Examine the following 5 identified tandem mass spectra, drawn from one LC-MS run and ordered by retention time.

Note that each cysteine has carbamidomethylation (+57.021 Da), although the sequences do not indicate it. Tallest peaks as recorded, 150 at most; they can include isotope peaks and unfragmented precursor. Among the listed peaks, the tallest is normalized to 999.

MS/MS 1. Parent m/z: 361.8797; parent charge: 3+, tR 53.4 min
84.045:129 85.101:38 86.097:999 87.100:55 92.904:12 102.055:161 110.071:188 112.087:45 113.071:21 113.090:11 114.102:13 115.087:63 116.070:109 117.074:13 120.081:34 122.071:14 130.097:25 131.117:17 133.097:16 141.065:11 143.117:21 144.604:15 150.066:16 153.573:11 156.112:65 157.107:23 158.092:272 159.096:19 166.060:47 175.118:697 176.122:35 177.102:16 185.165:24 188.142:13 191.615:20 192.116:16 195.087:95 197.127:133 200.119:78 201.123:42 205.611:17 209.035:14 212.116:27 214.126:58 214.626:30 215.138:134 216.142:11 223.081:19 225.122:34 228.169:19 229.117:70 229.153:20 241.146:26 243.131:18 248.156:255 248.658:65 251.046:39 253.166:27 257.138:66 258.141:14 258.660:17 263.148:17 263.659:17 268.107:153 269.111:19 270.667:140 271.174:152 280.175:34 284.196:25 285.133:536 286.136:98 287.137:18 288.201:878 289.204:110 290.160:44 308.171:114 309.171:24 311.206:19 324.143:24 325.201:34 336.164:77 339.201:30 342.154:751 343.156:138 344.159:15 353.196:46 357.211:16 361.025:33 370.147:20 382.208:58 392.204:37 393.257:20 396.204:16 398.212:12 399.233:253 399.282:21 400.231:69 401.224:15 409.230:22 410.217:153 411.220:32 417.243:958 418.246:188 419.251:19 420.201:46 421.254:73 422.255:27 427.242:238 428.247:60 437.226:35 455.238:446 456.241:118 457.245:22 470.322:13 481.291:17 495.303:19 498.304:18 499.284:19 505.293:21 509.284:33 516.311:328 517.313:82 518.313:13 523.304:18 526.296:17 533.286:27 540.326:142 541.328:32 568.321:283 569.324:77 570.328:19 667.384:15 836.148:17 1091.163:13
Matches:
* FHGLLVELR (0.99)
Fragment annotation:
84.05 → imm(E-H2O)
86.10 → imm(L/I)
87.10 → imm(L/I) M+1
102.06 → imm(E)
110.07 → imm(H)
112.09 → imm(R-NH3)
113.09 → imm(R-NH3) M+1
120.08 → imm(F)
144.60 → y2(2+)
157.11 → y1-H2O
158.09 → y1-NH3
159.10 → y1-NH3 M+1
175.12 → y1
176.12 → y1 M+1
195.09 → internal HG
200.12 → y3-H2O(2+)
201.12 → internal VE-CO
215.14 → internal EL-CO
216.14 → internal EL-CO M+1
225.12 → internal EL-H2O
229.12 → internal VE
243.13 → internal EL
257.14 → a2
258.14 → a2 M+1
258.66 → y4(2+)
271.17 → y2-NH3
284.20 → internal GLL
285.13 → b2
286.14 → b2 M+1
287.14 → b2 M+2
288.20 → y2
289.20 → y2 M+1
308.17 → internal HGL
309.17 → internal HGL M+1
324.14 → b3-H2O
342.15 → b3
343.16 → b3 M+1
344.16 → b3 M+2
399.23 → y3-H2O
417.24 → y3
418.25 → y3 M+1
419.25 → y3 M+2
421.25 → internal HGLL
422.26 → internal HGLL M+1
427.24 → a4
428.25 → a4 M+1
437.23 → b4-H2O
455.24 → b4
456.24 → b4 M+1
457.25 → b4 M+2
498.30 → y4-H2O
499.28 → y4-NH3
516.31 → y4
517.31 → y4 M+1
518.31 → y4 M+2
540.33 → a5
541.33 → a5 M+1
568.32 → b5
569.32 → b5 M+1
570.33 → b5 M+2
667.38 → b6

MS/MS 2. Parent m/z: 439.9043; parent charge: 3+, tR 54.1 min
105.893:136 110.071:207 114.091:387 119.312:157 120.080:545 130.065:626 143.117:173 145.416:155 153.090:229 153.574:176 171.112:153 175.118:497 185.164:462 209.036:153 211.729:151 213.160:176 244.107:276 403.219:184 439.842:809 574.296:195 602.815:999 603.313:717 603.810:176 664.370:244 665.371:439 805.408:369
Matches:
* LGWRPAVSFER (0.90)
Fragment annotation:
120.08 → imm(F)
143.12 → a2
171.11 → b2
175.12 → y1
244.11 → internal GW
403.22 → y7(2+)
574.30 → y9(2+)
602.82 → y10(2+)
603.31 → y10(2+) M+1
603.81 → y10(2+) M+2
664.37 → b6-NH3
805.41 → y7

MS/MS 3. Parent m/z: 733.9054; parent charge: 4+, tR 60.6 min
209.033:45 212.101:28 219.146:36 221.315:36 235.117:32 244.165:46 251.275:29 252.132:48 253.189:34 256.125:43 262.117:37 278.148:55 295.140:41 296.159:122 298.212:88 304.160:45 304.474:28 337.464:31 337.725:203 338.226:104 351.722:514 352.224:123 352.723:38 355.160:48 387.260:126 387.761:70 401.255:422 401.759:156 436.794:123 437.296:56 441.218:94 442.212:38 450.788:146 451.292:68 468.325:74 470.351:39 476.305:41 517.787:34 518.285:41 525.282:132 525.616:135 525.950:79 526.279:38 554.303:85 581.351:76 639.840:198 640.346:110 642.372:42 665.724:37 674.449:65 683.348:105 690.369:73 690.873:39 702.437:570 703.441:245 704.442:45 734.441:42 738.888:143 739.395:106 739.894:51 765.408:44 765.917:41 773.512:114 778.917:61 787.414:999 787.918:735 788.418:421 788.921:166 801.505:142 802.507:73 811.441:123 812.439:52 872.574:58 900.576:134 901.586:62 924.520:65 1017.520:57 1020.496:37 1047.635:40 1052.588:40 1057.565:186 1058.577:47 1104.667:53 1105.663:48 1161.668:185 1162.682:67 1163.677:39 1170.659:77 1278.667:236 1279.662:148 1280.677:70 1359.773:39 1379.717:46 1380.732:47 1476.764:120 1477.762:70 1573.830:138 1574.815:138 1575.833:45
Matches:
* VVLRPHVVFGGPTPPTPEQLKELHER (0.99)
Fragment annotation:
212.10 → internal GGP
235.12 → internal PH
256.13 → internal GPT
262.12 → internal FGG
278.15 → internal PTP-H2O
296.16 → internal PTP
304.16 → y2
351.72 → b6(2+)
352.22 → b6(2+) M+1
352.72 → b6(2+) M+2
355.16 → internal PEQ
401.26 → b7(2+)
401.76 → b7(2+) M+1
441.22 → y3
450.79 → b8(2+)
451.29 → b8(2+) M+1
468.33 → b4
517.79 → y8-H2O(2+)
518.29 → y8-NH3(2+)
525.28 → y13(3+)
525.62 → y13(3+) M+1
525.95 → y13(3+) M+2
526.28 → y13(3+) M+3
554.30 → y4
581.35 → b11(2+)
639.84 → y10(2+)
640.35 → y10(2+) M+1
683.35 → y5
690.37 → y11(2+)
690.87 → y11(2+) M+1
702.44 → b6
703.44 → b6 M+1
704.44 → b6 M+2
738.89 → y12(2+)
739.40 → y12(2+) M+1
739.89 → y12(2+) M+2
773.51 → a7
778.92 → y13-NH3(2+)
787.41 → y13(2+)
787.92 → y13(2+) M+1
788.42 → y13(2+) M+2
788.92 → y13(2+) M+3
801.51 → b7
802.51 → b7 M+1
811.44 → y6
812.44 → y6 M+1
872.57 → a8
900.58 → b8
901.59 → b8 M+1
924.52 → y7
1047.64 → b9
1052.59 → y8
1057.57 → y19-H2O(2+)
1104.67 → b10
1105.66 → b10 M+1
1161.67 → b11
1278.67 → y10
1279.66 → y10 M+1
1359.77 → b13
1379.72 → y11
1380.73 → y11 M+1
1476.76 → y12
1477.76 → y12 M+1
1573.83 → y13

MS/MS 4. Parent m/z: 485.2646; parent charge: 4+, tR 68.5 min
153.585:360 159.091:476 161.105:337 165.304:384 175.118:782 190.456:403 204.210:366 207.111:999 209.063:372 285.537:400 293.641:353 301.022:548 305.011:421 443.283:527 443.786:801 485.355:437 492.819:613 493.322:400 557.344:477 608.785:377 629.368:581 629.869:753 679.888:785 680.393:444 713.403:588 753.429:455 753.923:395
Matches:
* TPSFFTGSEVIKEAIRR (0.90)
Fragment annotation:
175.12 → y1
443.28 → y7(2+)
492.82 → y8(2+)
493.32 → y8(2+) M+1
557.34 → y9(2+)
629.37 → y11(2+)
629.87 → y11(2+) M+1
679.89 → y12(2+)
680.39 → y12(2+) M+1
753.43 → y13(2+)

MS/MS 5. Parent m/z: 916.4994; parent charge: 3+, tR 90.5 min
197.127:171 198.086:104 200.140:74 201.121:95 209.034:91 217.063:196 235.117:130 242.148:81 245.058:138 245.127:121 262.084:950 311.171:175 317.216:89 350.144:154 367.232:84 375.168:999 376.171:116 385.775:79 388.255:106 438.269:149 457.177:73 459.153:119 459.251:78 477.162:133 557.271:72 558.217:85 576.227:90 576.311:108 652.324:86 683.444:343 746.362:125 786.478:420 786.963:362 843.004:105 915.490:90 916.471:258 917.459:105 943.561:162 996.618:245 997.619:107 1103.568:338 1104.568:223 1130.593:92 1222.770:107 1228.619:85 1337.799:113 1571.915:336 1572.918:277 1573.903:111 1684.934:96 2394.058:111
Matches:
* M(ox)NLLDMETVLPHDLINAKPVVAAVK (0.90)
Fragment annotation:
197.13 → internal PV
198.09 → b2-CH4SO
200.14 → internal AK
201.12 → internal TV
235.12 → internal PH
242.15 → internal VAA
245.06 → b2-NH3
262.08 → b2
311.17 → b3-CH4SO
317.22 → y3
350.14 → internal PHD
367.23 → internal PVVA
375.17 → b3
376.17 → b3 M+1
388.26 → y4
438.27 → internal PVVAA
477.16 → internal DMET
576.31 → internal PHDLI
683.44 → y7
786.48 → y15(2+)
843.00 → y16(2+)
996.62 → y10
997.62 → y10 M+1
1222.77 → y12
1337.80 → y13
1571.92 → y15
1572.92 → y15 M+1

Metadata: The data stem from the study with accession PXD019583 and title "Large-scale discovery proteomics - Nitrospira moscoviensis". Organism(s): Nitrospira moscoviensis. Enzyme used for proteolysis: trypsin. The instrument in this experiment was Q Exactive.